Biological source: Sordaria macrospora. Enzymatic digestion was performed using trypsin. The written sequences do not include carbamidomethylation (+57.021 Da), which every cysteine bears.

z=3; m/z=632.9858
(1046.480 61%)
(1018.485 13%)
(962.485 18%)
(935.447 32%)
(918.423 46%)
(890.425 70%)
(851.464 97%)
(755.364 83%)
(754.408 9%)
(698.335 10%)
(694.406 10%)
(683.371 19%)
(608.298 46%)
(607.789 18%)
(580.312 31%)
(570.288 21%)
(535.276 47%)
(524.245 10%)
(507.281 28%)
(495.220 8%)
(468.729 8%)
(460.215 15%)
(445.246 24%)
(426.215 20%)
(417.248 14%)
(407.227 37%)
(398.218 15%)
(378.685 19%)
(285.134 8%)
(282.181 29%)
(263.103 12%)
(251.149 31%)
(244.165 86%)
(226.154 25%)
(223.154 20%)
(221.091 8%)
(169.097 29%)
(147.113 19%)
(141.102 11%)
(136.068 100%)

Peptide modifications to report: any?
The answer is no.

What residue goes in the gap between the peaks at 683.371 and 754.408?
Subtraction gives 71.037, which matches the residue mass of alanine (A) (71.037).

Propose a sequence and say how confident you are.
HLFHYGYQPAIYYPK (very strong, 99%)

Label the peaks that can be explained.
147.113 [y1]; 244.165 [y2]; 407.227 [y3]; 570.288 [y4]; 683.371 [y5]; 754.408 [y6]; 851.464 [y7]; 251.149 [b2]; 398.218 [b3]; 535.276 [b4]; 698.335 [b5]; 755.364 [b6]; 918.423 [b7]; 1046.480 [b8]; 607.789 [b10^2]; 226.154 [y2-18]; 223.154 [a2]; 507.281 [a4]; 890.425 [a7]; 1018.485 [a8]; 141.102 [int. PA-28]; 169.097 [int. PA]; 221.091 [int. YG]; 282.181 [int. PAI]; 285.134 [int. FH]; 445.246 [int. PAIY]; 460.215 [int. YQPA]

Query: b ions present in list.
b2, b3, b4, b5, b6, b7, b8 and b10.